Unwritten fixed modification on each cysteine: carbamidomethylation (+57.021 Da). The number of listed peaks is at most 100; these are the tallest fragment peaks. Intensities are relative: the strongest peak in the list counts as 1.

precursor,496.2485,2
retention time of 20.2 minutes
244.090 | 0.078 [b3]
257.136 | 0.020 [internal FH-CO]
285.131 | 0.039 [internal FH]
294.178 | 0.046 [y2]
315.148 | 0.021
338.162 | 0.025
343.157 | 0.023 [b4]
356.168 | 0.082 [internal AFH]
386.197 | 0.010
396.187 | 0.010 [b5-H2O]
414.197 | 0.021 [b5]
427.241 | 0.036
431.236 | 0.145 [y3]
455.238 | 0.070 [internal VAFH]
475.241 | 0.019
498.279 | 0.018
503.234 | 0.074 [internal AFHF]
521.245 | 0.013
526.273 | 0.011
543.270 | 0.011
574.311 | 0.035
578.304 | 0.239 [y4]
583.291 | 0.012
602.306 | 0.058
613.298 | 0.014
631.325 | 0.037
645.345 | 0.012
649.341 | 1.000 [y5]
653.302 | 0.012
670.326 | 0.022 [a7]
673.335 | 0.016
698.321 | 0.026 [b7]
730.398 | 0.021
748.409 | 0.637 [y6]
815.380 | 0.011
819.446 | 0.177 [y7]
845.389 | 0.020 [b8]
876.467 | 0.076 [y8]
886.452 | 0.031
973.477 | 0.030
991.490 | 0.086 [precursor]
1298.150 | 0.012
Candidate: DGAVAFHFK
Reliability: 99%
Chemical formula: C47H66N12O12
Precursor mass error: -9.9 ppm
Share of listed intensity explained: 86%
Cleavages seen: 8 of 8
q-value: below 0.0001
Taxon: Periconia digitata
Observed mass: 990.482 Da
Residues whose order the peaks leave open: none

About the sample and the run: The analysed material came from Periconia digitata. Sample details: strain: Y3 (CNCM I-4278); material: mycelium. Proteolysis was carried out with trypsin. Tandem mass spectra were obtained on timsTOF Pro.